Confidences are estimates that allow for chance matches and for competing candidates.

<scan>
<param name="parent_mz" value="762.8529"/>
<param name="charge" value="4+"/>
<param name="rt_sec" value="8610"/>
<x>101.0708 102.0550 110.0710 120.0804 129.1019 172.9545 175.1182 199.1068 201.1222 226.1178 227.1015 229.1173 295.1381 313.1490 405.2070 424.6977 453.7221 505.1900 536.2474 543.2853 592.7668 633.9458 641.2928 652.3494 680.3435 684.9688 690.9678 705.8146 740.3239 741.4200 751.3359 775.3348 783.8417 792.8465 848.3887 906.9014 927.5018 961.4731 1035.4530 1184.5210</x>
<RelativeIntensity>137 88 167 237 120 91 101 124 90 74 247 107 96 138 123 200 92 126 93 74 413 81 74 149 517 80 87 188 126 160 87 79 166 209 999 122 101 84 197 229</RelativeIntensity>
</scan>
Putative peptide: IRDSAHPEYDPESSIDSSTIPSQMGSNK
Confidence: almost certain, 99%
PTMs: none
Monoisotopic mass: 3047.3778 Da
Share of listed intensity explained: 85%
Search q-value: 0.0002
Taxon: Brugia malayi
Precursor neutral mass: 3047.382 Da
Residues whose order the peaks leave open: I1-A5, P7-E8, Y9-D10, I15-D16, S18-T19, S22-Q23, G25-K28
Peak annotations: 405.2070 [y4] | 536.2474 [y5] | 751.3359 [y7] | 848.3887 [y8] | 424.6977 [y8++] | 961.4731 [y9] | 543.2853 [b5] | 680.3435 [b6] | 453.7221 [b8++] | 1184.5210 [b10] | 592.7668 [b10++] | 641.2928 [b11++] | 705.8146 [b12++] | 792.8465 [b14++] | 906.9014 [b16++] | 633.9458 [b17+++] | 129.1019 [y1-H2O] | 740.3239 [b13-H2O++] | 783.8417 [b14-H2O++] | 1035.4530 [b19-H2O++] | 652.3494 [a6] | 199.1068 [internal PE-CO] | 201.1222 [internal SI] | 227.1015 [internal PE] | 229.1173 [internal ID] | 295.1381 [internal PSQ-H2O] | 313.1490 [internal PSQ] | 505.1900 [internal PEYD] | 101.0708 [imm(Q)] | 102.0550 [imm(E)] | 110.0710 [imm(H)]

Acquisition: The specimen is from Brugia malayi. Recorded for this sample: material: whole worms; time: adult male; treatment: PNGase F deglycosylation in 18O water; extract: total tryptic peptides (no enrichment). The protease used was trypsin. Instrument: Q Exactive.